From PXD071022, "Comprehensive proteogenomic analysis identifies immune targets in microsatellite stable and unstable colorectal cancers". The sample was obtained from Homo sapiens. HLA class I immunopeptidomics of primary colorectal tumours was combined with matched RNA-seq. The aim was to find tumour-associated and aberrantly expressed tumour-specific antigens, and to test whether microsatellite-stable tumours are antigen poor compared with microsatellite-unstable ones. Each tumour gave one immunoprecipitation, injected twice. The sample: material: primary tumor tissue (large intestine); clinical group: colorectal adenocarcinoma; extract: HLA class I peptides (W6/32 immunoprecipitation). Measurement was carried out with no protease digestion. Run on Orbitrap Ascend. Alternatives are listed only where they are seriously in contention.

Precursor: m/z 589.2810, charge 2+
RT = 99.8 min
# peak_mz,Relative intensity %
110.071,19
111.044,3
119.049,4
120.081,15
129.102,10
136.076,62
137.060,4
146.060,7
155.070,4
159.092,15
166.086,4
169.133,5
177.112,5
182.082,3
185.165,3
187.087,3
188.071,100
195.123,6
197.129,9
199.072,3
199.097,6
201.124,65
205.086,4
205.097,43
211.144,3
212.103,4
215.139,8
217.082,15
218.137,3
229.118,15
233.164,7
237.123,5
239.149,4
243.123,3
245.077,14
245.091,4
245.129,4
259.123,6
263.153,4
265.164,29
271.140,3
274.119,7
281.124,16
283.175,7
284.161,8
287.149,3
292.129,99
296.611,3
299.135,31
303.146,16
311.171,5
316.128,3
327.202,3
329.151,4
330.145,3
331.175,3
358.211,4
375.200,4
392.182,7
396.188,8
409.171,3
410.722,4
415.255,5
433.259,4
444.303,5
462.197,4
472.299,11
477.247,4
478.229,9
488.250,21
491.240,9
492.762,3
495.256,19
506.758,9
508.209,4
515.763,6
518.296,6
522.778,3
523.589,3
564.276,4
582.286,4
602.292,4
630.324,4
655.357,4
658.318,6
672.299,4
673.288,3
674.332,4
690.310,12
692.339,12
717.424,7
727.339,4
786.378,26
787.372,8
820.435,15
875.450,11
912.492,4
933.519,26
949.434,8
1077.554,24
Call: DLYPSNPVSW
Match probability: 99%
Precursor mass error: +2.0 ppm
Explained intensity: 45%
Bond coverage: 6 of 9
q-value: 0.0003
Observed mass: 1176.547 Da
Matched peaks:
imm(Y) 136.076
imm(W) 159.092
y1-H2O 187.087
a2 201.124
y1 205.097
b2 229.118
y2-H2O 274.119
internal PSN-H2O 281.124
internal PVS 284.161
y2 292.129
internal PSN 299.135
internal NPV 311.171
b3 392.182
internal PSNP 396.188
internal YPSN 462.197
y4 488.250
internal PSNPV 495.256
internal PSNPVS 582.286
y5 602.292
b6-H2O 672.299
b6-NH3 673.288
b6 690.310
y7 786.378
y8 949.434